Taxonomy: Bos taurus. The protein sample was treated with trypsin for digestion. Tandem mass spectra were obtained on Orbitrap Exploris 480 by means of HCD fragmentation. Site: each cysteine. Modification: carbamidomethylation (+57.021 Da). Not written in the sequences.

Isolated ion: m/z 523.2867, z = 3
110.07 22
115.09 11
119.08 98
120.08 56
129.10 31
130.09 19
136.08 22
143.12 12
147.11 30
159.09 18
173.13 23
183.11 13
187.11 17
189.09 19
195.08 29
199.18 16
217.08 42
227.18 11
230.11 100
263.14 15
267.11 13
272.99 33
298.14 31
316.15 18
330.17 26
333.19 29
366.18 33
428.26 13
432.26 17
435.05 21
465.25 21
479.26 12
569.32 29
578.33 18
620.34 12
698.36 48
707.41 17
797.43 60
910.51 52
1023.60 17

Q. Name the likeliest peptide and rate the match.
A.
1. TQVSELLVEHVWK (0.99)

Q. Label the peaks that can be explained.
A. 110.07 -> imm(H) | 129.10 -> y1-H2O | 130.09 -> y1-NH3 | 147.11 -> y1 | 159.09 -> imm(W) | 187.11 -> int. VS | 189.09 -> int. SE-CO | 199.18 -> int. LL-CO | 217.08 -> int. SE | 227.18 -> int. LL | 230.11 -> b2 | 267.11 -> int. EH | 298.14 -> int. VSE-H2O | 316.15 -> int. VSE | 330.17 -> int. SEL | 333.19 -> y2 | 366.18 -> int. VEH | 432.26 -> y3 | 465.25 -> int. VEHV | 479.26 -> int. LVEH | 569.32 -> y4 | 620.34 -> y10^2 | 698.36 -> y5 | 797.43 -> y6 | 910.51 -> y7 | 1023.60 -> y8